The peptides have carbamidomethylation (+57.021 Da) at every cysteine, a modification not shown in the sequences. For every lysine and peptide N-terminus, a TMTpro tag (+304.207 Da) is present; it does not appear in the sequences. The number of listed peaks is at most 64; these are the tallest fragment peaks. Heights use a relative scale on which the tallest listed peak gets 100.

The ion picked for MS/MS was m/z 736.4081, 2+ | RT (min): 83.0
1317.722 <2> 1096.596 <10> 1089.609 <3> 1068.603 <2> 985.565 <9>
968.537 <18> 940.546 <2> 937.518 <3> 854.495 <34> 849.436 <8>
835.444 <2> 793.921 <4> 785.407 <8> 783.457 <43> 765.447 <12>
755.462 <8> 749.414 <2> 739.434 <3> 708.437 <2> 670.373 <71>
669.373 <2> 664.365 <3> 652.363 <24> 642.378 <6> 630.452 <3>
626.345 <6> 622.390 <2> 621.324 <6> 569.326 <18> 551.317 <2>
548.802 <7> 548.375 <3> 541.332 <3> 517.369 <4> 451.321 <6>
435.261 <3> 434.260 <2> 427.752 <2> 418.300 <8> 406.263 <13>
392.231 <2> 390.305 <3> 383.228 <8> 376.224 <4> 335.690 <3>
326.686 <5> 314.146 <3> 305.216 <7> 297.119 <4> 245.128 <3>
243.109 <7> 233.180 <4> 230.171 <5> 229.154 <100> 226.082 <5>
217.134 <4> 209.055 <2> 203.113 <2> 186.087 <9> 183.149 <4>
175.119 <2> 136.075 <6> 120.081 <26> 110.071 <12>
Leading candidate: TYTIANQFPL
Confidence: very high, 99%
Alternatives: none
Share of listed intensity explained: 73%
Cleavages seen: 8 of 9
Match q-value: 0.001
Protein: Phenylalanine--tRNA ligase beta subunit (FARSB, Q9NSD9)
Precursor neutral mass: 1470.802 Da
Specificity: one end was not made by the enzyme
Residues the ladder does not order: P9-L10
Peak labels:
120.081: immonium F
136.075: immonium Y
186.087: internal-AN
217.134: internal-FP-CO
229.154: y2
243.109: internal-NQ
245.128: internal-FP
305.216: cleaved tag
314.146: internal-ANQ
376.224: y3
406.263: b1
541.332: a2
551.317: b2-H2O
569.326: b2
642.378: a3
652.363: b3-H2O
670.373: b3
755.462: a4
765.447: b4-H2O
783.457: b4
854.495: b5
940.546: a6
968.537: b6
1068.603: a7
1096.596: b7

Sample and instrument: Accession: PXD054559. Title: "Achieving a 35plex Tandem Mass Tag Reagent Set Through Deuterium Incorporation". Derived from Homo sapiens. The sample was digested using trypsin. Acquired with HCD fragmentation.